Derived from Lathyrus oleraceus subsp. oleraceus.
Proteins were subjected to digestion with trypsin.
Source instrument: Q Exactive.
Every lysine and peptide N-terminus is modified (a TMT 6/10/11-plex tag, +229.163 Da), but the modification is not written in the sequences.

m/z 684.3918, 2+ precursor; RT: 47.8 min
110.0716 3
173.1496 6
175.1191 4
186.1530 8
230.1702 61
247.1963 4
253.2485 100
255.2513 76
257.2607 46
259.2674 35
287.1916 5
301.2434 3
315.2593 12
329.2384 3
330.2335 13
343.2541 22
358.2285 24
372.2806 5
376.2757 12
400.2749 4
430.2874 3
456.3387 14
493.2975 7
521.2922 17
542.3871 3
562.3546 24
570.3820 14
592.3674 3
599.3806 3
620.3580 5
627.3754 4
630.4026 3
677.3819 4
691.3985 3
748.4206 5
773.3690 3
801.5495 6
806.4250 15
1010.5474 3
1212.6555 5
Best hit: QYVADWK (confidence 99%)
PTMs: only the fixed ones; Calculated mass: 1366.7651 Da; Precursor error: +2.9 ppm; Intensity explained: 33%; Cleavages seen: 6 of 6; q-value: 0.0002; Source protein: Valine--tRNA ligase, mitochondrial (KIW84_065453, A0A9D4WEE0); Position in protein: 496-502; Protein's organism: Pisum sativum; Precursor neutral mass: 1366.769 Da; Residues the ladder does not order: none
Ions assigned: 230.1702 = intact tag | 330.2335 = a1 | 358.2285 = b1 | 376.2757 = y1 | 493.2975 = a2 | 521.2922 = b2 | 562.3546 = y2 | 592.3674 = a3 | 620.3580 = b3 | 677.3819 = y3 | 691.3985 = b4 | 748.4206 = y4 | 806.4250 = b5 | 1010.5474 = y6